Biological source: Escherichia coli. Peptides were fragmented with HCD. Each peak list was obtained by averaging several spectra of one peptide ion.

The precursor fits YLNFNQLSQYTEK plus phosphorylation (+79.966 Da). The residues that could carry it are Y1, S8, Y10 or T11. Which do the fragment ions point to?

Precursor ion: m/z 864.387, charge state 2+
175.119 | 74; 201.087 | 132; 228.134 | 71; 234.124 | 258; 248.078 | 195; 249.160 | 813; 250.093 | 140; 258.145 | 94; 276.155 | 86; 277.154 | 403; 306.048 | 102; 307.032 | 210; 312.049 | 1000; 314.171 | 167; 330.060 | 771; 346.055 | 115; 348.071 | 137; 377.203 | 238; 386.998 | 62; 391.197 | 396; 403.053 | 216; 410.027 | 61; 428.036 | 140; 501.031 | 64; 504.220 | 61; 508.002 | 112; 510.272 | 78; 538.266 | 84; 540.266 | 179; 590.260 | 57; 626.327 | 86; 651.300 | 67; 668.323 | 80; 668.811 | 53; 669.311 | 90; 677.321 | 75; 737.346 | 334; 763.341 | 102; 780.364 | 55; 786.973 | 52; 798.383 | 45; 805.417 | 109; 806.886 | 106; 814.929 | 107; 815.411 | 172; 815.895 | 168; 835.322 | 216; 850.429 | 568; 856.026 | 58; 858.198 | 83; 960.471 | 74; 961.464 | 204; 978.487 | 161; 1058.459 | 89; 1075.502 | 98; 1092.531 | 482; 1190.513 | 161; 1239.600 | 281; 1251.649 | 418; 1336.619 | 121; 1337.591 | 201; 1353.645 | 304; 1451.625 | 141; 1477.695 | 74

There is a fit between y4 at 540.266 and y5 at 668.323 and S8, and none between y4 at 540.266 and y5 at 668.323 and Y10. Looking at y3 at 377.203, y4 at 540.266 and y5 at 668.323, the match is with S8, not with T11. When tested against b2 at 277.154, b3 at 391.197 and y6 at 835.322, the placement at S8 holds and the placement at Y1 does not. Position of the modification: S8. Written out: YLNFNQLS(ph)QYTEK.

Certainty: 0.99
Labelled peaks:
m/z 228.134: int(LN)
m/z 249.160: a2
m/z 258.145: y2-18
m/z 276.155: y2
m/z 277.154: b2
m/z 377.203: y3
m/z 391.197: b3
m/z 504.220: int(NFNQ)
m/z 510.272: a4
m/z 538.266: b4
m/z 540.266: y4
m/z 651.300: y5-17
m/z 668.323: y5
m/z 677.321: y11-98(2+)
m/z 737.346: y6-98
m/z 763.341: b6-17
m/z 780.364: b6
m/z 835.322: y6
m/z 850.429: y7-98
m/z 978.487: y8-98
m/z 1058.459: y8-18
m/z 1092.531: y9-98
m/z 1190.513: y9
m/z 1239.600: y10-98
m/z 1353.645: y11-98
m/z 1451.625: y11